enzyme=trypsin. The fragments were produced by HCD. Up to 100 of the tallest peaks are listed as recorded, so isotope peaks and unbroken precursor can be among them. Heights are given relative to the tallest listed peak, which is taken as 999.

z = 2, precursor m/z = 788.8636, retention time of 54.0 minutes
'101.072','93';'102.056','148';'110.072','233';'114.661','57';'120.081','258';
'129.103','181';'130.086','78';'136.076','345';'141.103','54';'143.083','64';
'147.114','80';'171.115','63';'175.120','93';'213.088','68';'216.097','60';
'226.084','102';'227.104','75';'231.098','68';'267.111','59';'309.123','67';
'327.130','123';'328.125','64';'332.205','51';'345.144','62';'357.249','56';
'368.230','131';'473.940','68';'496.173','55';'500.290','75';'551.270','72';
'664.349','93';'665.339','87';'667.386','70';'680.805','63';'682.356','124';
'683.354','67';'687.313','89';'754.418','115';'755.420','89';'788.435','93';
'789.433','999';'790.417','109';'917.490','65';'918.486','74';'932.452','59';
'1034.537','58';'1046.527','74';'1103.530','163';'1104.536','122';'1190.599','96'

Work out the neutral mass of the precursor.
Mass (neutral) 1575.713 Da, computed as (m/z − 1.00728) × 2.

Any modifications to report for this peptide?
No modification to report.

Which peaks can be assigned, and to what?
368.230  y3 +HIV
667.386  y6 +GIE
754.418  y7 +S
917.490  y8 +Y
1046.527  y9 +E
345.144  b3 +ENT
226.084  b2-H2O
327.130  b3-H2O
102.056  a1
216.097  a2
110.072  H immonium
136.076  Y immonium
755.420  y7 13C
918.486  y8 13C

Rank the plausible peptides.
ENTEGEYSGIEHIV
Posterior probability: 99%

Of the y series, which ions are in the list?
y3, y6, y7, y8 and y9.

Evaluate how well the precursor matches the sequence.
m/z (calc) = 788.8599; error = +4.7 ppm.

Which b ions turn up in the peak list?
b3.